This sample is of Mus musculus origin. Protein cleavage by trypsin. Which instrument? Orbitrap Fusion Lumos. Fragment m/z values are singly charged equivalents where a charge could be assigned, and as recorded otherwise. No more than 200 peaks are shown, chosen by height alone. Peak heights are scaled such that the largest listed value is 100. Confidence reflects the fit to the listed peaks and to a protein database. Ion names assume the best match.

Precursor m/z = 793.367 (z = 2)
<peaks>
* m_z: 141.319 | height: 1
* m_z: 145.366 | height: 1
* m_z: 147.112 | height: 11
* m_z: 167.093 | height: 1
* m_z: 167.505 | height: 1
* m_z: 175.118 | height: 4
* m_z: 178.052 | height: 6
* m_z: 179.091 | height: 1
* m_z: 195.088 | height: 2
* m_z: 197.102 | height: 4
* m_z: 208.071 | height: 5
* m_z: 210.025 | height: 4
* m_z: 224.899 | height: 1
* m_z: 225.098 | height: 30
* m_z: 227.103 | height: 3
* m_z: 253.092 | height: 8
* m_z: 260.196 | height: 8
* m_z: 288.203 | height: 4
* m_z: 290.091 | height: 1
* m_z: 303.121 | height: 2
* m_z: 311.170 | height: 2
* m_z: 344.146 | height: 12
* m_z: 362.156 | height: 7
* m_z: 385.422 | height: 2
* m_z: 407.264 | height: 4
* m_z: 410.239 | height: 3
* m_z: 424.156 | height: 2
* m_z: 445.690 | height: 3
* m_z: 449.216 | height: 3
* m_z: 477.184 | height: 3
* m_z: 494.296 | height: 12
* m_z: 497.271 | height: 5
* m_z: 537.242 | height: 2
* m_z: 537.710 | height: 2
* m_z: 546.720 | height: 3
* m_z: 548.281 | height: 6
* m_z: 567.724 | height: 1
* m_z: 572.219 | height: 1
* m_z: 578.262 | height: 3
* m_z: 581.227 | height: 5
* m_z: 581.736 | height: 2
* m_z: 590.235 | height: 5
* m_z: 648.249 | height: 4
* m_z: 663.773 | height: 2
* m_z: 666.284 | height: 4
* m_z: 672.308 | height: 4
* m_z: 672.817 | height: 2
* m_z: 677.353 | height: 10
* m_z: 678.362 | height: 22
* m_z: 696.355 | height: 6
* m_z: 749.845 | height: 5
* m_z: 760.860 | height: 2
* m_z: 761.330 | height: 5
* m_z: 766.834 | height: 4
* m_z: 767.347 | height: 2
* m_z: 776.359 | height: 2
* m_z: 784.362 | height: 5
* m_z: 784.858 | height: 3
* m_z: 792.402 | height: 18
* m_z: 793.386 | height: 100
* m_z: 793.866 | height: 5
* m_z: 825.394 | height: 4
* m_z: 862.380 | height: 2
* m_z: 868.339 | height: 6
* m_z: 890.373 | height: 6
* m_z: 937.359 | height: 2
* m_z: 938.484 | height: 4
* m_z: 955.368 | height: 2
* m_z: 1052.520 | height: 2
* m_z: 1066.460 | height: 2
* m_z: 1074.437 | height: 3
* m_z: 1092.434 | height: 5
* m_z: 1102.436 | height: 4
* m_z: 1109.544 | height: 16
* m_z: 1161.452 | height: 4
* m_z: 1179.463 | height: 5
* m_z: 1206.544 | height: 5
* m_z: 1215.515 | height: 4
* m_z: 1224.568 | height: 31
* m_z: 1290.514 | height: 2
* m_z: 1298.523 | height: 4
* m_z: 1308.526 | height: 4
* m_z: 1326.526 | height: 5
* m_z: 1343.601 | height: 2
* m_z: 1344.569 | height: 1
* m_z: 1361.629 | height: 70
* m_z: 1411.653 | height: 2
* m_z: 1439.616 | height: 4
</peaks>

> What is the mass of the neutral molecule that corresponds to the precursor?
It comes to 1584.719 Da, via (m/z − 1.00728) × 2.

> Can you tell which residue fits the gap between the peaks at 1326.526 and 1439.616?
The step is 113.090; leucine or isoleucine (L/I) has residue mass 113.084 and matches it.

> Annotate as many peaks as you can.
147.112 = y1 | 197.102 = a2 | 225.098 = b2 | 253.092 = int. HD | 260.196 = y2 | 344.146 = b3-18 | 362.156 = b3 | 407.264 = y3 | 424.156 = int. HDGN | 445.690 = b8(2+) | 477.184 = b4 | 494.296 = y4 | 537.710 = b10-18(2+) | 546.720 = b10(2+) | 581.227 = b11-18(2+) | 590.235 = b11(2+) | 648.249 = b6 | 663.773 = b12(2+) | 672.308 = y12-18(2+) | 696.355 = y6 | 749.845 = y13(2+) | 761.330 = b7 | 784.362 = precursor-18(2+) | 784.858 = precursor-18(2+) 13C | 825.394 = y7 | 862.380 = a8 | 890.373 = b8 | 938.484 = y8 | 1052.520 = y9 | 1092.434 = b10 | 1109.544 = y10 | 1161.452 = b11-18 | 1179.463 = b11 | 1224.568 = y11 | 1308.526 = b12-18 | 1326.526 = b12 | 1361.629 = y12 | 1439.616 = b13

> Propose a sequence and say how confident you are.
SHHDGNLESDSFLK, probability 0.99

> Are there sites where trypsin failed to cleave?
There are none.

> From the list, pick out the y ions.
y1, y2, y3, y4, y6, y7, y8, y9, y10, y11, y12 and y13.

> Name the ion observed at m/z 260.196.
Assignment for m/z 260.196: y2, i.e. the last 2 residues (LK), charge 1+.

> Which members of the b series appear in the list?
b2, b3, b4, b6, b7, b8, b10, b11, b12 and b13.